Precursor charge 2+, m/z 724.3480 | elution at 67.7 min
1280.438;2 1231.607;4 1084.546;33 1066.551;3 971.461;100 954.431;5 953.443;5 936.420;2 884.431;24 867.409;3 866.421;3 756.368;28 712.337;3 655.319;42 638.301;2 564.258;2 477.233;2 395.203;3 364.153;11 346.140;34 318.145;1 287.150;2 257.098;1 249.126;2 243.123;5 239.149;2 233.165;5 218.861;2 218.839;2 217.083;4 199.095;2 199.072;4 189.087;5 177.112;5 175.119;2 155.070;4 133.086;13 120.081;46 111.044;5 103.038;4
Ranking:
1. DTFLSQTPYGYR	secure, 99%
Elemental formula: C66H94N16O21
Mass error: +2.4 ppm
Cleavages seen: 8 of 11
Neutral mass: 1446.681 Da
Order not fixed by the main ion series: D1-T2, P8-Y9, G10-Y11
Interpreted peaks: 120.081 is immonium F; 175.119 is y1; 189.087 is a2; 199.072 is b2-H2O; 217.083 is b2; 318.145 is int. PYG; 346.140 is b3-H2O; 364.153 is b3; 395.203 is y3; 477.233 is b4; 564.258 is b5; 638.301 is y5-NH3; 655.319 is y5; 756.368 is y6; 866.421 is y7-H2O; 867.409 is y7-NH3; 884.431 is y7; 953.443 is y8-H2O; 954.431 is y8-NH3; 971.461 is y8; 1084.546 is y9; 1231.607 is y10

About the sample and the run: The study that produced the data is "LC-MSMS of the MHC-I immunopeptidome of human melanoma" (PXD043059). The specimen is from Homo sapiens. The sample: extract: MHC class I immunoprecipitated peptides. Protease: none. Data were collected on orbitrap.